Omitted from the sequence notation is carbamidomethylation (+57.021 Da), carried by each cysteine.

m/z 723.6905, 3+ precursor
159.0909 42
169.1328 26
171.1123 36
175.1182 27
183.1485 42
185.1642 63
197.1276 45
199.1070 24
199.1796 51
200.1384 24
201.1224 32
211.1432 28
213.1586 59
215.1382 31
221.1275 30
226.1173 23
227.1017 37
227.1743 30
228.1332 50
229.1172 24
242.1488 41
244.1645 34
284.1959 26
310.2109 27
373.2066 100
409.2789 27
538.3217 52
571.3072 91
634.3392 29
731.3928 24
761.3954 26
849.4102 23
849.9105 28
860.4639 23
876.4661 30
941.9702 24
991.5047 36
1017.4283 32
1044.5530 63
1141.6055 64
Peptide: PVLVEPLEQFDDEDGLPEK, 0.90
Monoisotopic mass: 2168.0525 Da | Explained intensity: 20% | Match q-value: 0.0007 | Neutral mass: 2168.050 Da | Order not fixed by the main ion series: P1-V2, P6-F10, D11-L16, P17-K19
Peak assignments:
a2 169.1328
b2 197.1276
b3 310.2109
y3 373.2066
b4 409.2789
b5 538.3217
y9 1017.4283

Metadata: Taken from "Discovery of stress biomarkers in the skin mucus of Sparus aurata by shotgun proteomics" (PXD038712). The sample originates from Sparus aurata. Sample conditions: material: skin mucus; treatment: hypoxia. The enzyme used for digestion was trypsin. Instrument of acquisition: Q Exactive.